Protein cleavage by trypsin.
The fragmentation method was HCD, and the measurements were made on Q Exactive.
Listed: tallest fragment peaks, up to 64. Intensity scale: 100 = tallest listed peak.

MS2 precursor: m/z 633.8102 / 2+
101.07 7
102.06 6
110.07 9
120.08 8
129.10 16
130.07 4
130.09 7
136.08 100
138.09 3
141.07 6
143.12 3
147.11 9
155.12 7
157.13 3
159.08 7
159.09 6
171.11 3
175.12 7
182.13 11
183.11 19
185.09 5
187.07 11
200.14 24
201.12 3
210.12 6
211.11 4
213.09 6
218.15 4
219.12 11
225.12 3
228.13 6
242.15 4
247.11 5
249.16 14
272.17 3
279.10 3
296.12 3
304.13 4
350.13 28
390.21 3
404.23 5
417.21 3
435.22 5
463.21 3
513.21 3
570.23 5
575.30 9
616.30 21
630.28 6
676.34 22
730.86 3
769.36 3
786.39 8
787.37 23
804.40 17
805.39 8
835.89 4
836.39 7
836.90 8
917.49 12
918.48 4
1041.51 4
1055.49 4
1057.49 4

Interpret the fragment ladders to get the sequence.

Precursor m/z 633.8102 at 2+ works out to 1265.606 Da neutral mass.

Take water plus a proton (19.018) as the start and read the y series from the C-terminus:
y1 147.11: +128.09 = K
y2 218.15: +71.04 = A
y3 404.23: +186.08 = W
y5 575.30: +171.07 = tentatively G + N, order unknown
y6 676.34: +101.04 = T
y7 804.40: +128.06 = Q
y8 917.49: +113.09 = L/I
Mass difference, last y ion to MH+: 349.12 = tentatively W + Y, order unknown

b-ion ladder, read starting at the N-terminus, from a single proton (1.007):
b? 187.07: +186.06 = tentatively W, or A + D, or E + G, order unknown
b? 350.13: +163.06 = Y
b? 463.21: +113.08 = L/I

The steps fix [gap 186.06]YLQT[gap 171.07]WAK, where a mass stands for residues that they leave open. I and L are not distinguished.

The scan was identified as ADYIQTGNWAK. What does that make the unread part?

Gap 186.06 -> AD (186.064)
Gap 171.07 -> GN (171.064)
Calculated mass 1265.604 Da; observed 1265.606 Da.

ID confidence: high
Peak assignments:
101.07 → Q immonium
129.10 → y1-H2O
130.09 → y1-NH3
136.08 → Y immonium
147.11 → y1
159.08 → a2
159.09 → W immonium
187.07 → b2
200.14 → y2-H2O
201.12 → y2-NH3
218.15 → y2
242.15 → internal IQ
279.10 → internal DY
350.13 → b3
404.23 → y3
435.22 → a4
463.21 → b4
575.30 → y5
676.34 → y6
786.39 → y7-H2O
787.37 → y7-NH3
804.40 → y7
917.49 → y8